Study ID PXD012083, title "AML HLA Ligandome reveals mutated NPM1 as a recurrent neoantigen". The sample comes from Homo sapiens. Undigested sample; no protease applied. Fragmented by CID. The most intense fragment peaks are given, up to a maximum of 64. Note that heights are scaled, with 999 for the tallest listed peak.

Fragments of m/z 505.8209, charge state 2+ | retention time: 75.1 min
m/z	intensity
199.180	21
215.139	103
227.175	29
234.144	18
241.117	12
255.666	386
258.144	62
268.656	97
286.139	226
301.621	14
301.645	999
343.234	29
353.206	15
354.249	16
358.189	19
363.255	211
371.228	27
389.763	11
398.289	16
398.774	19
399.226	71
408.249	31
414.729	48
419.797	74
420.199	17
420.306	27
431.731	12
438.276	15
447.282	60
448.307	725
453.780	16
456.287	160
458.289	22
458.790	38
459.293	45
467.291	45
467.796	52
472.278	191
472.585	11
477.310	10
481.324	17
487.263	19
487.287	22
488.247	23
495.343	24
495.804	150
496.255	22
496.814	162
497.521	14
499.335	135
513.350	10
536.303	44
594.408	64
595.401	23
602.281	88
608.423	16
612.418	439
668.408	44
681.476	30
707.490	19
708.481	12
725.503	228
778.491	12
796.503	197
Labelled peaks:
m/z 215.139: y2
m/z 343.234: y3
m/z 499.335: y4
m/z 612.418: y5
m/z 725.503: y6
m/z 363.255: y6 2+
m/z 419.797: y7 2+
m/z 448.307: y8 2+
m/z 286.139: b3
m/z 399.226: b4
m/z 668.408: b6
m/z 796.503: b7
m/z 447.282: b8 2+
m/z 481.324: y4-H2O
m/z 708.481: y6-NH3
m/z 778.491: b7-H2O
m/z 438.276: b8-H2O 2+
m/z 258.144: a3
m/z 371.228: a4
m/z 496.814: precursor-H2O 2+
m/z 199.180: internal LI-CO
m/z 227.175: internal LI
m/z 398.289: internal IRK
m/z 495.343: internal IRKP
Likeliest peptide: DGLIIRKPV
ID confidence: confident
Error: -1.2 ppm; Matched intensity: 51%; Backbone bonds with an ion: 8 of 8; Organism: Homo sapiens; Observed mass: 1009.627 Da; Residues the ladder does not order: none